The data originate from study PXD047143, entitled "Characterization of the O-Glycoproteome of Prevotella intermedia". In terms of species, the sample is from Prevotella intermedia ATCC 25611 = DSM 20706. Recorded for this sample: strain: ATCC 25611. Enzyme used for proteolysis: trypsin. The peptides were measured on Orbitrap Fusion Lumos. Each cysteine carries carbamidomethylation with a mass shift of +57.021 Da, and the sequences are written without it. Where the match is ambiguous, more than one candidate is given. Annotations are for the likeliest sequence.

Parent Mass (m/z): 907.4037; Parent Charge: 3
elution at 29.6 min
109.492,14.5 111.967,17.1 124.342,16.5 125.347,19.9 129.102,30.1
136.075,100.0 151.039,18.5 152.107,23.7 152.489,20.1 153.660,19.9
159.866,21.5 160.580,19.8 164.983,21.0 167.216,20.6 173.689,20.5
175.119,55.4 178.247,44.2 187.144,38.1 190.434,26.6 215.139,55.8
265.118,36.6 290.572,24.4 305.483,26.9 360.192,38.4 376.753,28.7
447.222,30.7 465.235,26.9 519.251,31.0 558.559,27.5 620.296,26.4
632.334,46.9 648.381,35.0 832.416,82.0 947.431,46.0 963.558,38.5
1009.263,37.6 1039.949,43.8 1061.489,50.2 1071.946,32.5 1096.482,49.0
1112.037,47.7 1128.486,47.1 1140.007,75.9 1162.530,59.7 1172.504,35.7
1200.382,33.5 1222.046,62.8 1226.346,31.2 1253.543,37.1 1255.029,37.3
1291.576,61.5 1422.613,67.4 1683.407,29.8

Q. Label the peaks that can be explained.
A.
  175.12 y1 +R
  519.25 y4 +TNE
  632.33 y5 +I
  832.42 y7 +AE
  947.43 y8 +D
  1061.49 y9 +N
  1162.53 y10 +T
  1291.58 y11 +E
  1422.61 y12 +M
  1071.95 y18 2+
  1128.49 y19 2+ +I
  1253.54 y21 2+ +YS
  215.14 b2 +LT
  465.24 b4 +YS
  1039.95 y18-CH4SO 2+
  360.19 b3-H2O
  447.22 b4-H2O
  187.14 a2
  265.12 int. TY
  136.08 Y immonium

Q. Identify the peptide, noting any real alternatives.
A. LTYSINAM[Oxidation]HNHMETNDAEITNER 95%

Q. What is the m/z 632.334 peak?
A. m/z 632.334, ion y5, the last 5 residues (ITNER), charge 1+.

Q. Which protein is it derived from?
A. TonB-dependent receptor (CTM46_01760, A0A2D3LID0), residues 269 to 291 (shared; other genes: 2).